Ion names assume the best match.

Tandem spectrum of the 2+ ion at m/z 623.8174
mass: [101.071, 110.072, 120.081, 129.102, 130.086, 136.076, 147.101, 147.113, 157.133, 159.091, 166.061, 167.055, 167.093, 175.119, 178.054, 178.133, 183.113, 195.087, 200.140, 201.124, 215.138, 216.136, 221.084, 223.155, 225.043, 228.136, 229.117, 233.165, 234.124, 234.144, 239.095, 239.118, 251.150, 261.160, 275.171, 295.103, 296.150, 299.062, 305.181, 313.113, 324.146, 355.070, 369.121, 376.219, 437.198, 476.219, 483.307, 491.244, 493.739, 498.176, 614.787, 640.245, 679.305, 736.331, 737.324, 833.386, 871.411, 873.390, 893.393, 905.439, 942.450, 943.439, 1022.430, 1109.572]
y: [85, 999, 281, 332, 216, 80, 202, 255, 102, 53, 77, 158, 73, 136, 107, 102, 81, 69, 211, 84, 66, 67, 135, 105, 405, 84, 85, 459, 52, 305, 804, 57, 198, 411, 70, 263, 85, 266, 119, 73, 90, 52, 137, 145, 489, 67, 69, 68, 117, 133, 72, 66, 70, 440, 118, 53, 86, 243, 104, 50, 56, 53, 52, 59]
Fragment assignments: 147.113 y1 +K; 234.144 y2 +S; 305.181 y3 +A; 376.219 y4 +A; 491.244 y5 +D; 679.305 y7 +GM; 736.331 y8 +G; 873.390 y9 +H; 437.198 y9++; 493.739 y10++ +L; 261.160 b2 +LF; 871.411 b8; 942.450 b9 +A; 129.102 y1-H2O; 130.086 y1-NH3; 216.136 y2-H2O; 233.165 a2; 167.093 int. HG-CO; 195.087 int. HG; 223.155 int. LH-CO; 251.150 int. LH; 110.072 H immonium; 120.081 F immonium
Leading candidate: LFLHGGMDAASK, very high
Modified residues: none
Chemical formula: C55H87N15O16S
Calculated mass: 1245.6176 Da
Precursor error: +2.1 ppm
Bonds covered: 9 of 11
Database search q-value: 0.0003
Order not shown by the fragments: L1-F2, G6-M7

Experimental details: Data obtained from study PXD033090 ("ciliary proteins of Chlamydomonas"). Organism(s): Chlamydomonas reinhardtii. Conditions of this sample: strain: 21gr (CC-1690, mt+); genotype: wild type; material: cilia. Proteins were digested with trypsin. Spectra from Q Exactive HF, fragmentation method HCD.